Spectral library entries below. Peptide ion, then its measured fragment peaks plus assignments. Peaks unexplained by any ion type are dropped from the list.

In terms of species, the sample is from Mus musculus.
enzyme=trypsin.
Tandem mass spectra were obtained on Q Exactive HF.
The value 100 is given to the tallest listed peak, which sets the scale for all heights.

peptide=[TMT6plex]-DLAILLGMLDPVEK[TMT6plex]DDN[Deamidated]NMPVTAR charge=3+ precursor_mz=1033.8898
158.093 6 y1-NH3
169.134 9 int(PV-CO)
175.119 24 y1
197.129 7 int(PV)
227.176 5 int(IL)
230.170 51 tag ion
298.176 4 int(PVT)
298.213 5 int(LAI)
330.177 6 y3-NH3
345.197 49 b1
430.287 17 a2
458.282 39 b2
501.323 10 a3
526.299 6 y5-NH3
529.319 100 b3
543.325 14 y5
614.408 9 a4
642.403 72 b4
674.366 10 y6
755.487 49 b5
788.409 29 y7
798.455 6 int(PVEK[TMT6plex]D)
868.571 10 b6
903.435 17 y8
908.459 29 y14^2
913.483 5 int(PVEK[TMT6plex]DD)
925.592 15 b7
1018.462 11 y9
1133.492 5 y10
1284.741 6 b10
1815.916 6 y14
P(correct): 0.98

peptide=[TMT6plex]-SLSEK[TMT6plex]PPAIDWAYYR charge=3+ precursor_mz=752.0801
136.076 24 imm(Y)
158.092 7 y1-NH3
159.092 10 imm(W)
175.119 25 y1
230.170 100 tag ion
289.207 6 a1
317.202 14 b1
321.155 8 y2-NH3
397.208 5 int(PAID)
430.286 7 b2
494.261 10 int(PPAID)
502.313 13 b5^2
517.318 7 b3
618.367 6 a4
634.883 7 b8^2
646.360 11 b4
748.940 19 b10^2
758.361 34 y5
1154.561 7 y9
1251.614 14 y10
P(correct): 0.99

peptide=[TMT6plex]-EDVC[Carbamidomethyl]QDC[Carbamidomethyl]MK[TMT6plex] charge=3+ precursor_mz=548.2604
133.043 25 imm(C(cam))
230.171 32 tag ion
244.093 4 int(QD)
289.097 3 int(C[Carbamidomethyl]Q)
331.218 3 a1
359.213 11 b1
376.276 53 y1
474.240 100 b2
507.317 26 y2
545.314 9 a3
573.309 34 b3
667.348 13 y3
705.345 8 a4
733.340 10 b4
782.375 6 y4
893.406 2 y5-NH3
976.426 3 b6
P(correct): 0.99

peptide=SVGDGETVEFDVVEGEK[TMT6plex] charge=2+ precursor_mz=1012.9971
159.113 19 a2
187.108 9 b2
230.077 7 int(GDG)
230.170 100 tag ion
270.109 10 int(GET-H2O)
288.119 7 int(GET)
376.276 50 y1
505.318 8 y2
562.340 44 y3
673.372 6 y4-H2O
691.383 26 y4
790.451 26 y5
889.520 15 y6
1004.546 15 y7
1151.616 10 y8
1280.658 10 y9
P(correct): 0.99